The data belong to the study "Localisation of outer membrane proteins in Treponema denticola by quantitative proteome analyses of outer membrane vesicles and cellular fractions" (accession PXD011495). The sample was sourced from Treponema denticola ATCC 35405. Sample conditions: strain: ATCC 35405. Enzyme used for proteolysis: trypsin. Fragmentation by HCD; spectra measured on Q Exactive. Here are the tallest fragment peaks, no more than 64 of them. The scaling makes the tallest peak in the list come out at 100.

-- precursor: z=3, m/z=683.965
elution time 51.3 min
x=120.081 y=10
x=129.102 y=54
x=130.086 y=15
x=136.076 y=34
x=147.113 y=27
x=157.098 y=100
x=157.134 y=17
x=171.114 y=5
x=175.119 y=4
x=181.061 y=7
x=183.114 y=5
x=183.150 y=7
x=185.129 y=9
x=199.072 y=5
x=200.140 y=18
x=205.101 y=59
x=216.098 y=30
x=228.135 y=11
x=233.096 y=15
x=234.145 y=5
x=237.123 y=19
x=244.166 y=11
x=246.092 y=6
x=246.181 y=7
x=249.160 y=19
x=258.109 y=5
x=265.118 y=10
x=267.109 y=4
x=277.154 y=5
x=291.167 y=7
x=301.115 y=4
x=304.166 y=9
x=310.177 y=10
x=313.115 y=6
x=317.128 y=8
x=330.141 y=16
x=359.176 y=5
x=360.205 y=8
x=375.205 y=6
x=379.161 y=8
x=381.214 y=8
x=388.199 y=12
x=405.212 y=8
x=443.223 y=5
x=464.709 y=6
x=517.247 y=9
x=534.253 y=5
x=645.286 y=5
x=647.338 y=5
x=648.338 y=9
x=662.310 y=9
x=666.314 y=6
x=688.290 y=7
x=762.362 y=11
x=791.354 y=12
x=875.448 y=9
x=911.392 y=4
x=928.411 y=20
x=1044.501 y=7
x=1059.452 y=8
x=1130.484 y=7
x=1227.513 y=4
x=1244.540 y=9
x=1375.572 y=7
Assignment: TMSQNLMNAMHEQENGSK
Probability correct: 99%
PTMs: none; Explained intensity: 42%; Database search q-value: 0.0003; From protein: Methyl-accepting chemotaxis protein (TDE_2549, Q73JZ0); Species: Treponema denticola; Observed mass: 2048.873 Da
Peak labels: 129.102 (y1-H2O), 130.086 (y1-NH3), 147.113 (y1), 205.101 (a2), 233.096 (b2), 234.145 (y2), 291.167 (y3), 301.115 (internal-ENG), 317.128 (internal-MNA), 330.141 (internal-SQN), 359.176 (internal-NLM), 405.212 (y4), 443.223 (internal-SQNL), 464.709 (y8^2), 534.253 (y5), 645.286 (y6-NH3), 662.310 (y6), 688.290 (y12^2), 791.354 (y7), 911.392 (y8-NH3), 928.411 (y8), 1059.452 (y9), 1130.484 (y10), 1227.513 (y11-NH3), 1244.540 (y11), 1375.572 (y12)